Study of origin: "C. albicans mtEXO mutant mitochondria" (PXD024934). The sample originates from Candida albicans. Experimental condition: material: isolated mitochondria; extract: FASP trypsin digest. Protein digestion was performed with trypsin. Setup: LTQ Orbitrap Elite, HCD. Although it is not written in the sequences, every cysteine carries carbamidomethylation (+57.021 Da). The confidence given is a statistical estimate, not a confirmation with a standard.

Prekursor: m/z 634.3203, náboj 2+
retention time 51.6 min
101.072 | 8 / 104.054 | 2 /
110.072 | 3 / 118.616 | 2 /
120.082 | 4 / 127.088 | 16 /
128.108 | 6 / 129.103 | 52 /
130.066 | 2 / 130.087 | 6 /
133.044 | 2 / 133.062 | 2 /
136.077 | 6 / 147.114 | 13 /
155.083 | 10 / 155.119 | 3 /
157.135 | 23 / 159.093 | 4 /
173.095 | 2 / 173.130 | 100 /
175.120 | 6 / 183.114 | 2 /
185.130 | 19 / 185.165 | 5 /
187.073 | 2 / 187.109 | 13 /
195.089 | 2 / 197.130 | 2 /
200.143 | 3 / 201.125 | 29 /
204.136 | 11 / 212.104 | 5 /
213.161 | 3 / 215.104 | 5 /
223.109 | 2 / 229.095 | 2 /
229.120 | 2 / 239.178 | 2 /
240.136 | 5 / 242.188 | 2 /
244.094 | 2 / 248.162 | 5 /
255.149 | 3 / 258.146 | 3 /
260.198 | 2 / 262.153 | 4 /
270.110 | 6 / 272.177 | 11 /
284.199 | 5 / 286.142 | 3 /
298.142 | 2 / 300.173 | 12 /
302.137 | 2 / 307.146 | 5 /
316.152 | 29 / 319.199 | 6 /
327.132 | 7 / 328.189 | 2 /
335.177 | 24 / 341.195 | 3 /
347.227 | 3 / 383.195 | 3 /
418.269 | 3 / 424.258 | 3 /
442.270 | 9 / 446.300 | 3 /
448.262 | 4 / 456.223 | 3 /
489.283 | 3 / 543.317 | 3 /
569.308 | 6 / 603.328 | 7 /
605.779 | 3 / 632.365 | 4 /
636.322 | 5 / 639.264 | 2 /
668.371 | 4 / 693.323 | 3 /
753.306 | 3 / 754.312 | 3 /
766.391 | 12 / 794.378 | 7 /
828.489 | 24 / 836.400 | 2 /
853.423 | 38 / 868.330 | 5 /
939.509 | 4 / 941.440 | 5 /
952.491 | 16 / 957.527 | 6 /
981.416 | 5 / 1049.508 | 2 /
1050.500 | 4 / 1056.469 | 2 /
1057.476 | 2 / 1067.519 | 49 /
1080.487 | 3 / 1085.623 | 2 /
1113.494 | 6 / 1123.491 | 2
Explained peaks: y1 175.120; y2 262.153; y4 489.283; y5 603.328; y6 766.391; y7 853.423; y8 952.491; y9 1067.519; b2 201.125; b3 316.152; y7-17 836.400; y9-18 1049.508; y9-17 1050.500; b2-18 183.114; b3-18 298.142; a2 173.130; DVS internal 302.137; immonium Y 136.077
Ranked matches:
  TVDVSYNNISR (firm, 99%)
Formula: C53H86N16O20 | Monoisotopic mass: 1266.6204 Da | Intensity explained: 39% | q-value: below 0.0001 | Protein: Mitochondrial 37S ribosomal protein MRP21 (MRP21, Q5A1Z1) | Organism: Candida albicans | Precursor neutral mass: 1266.626 Da | Order not fixed by the main ion series: T1-V2, N8-I9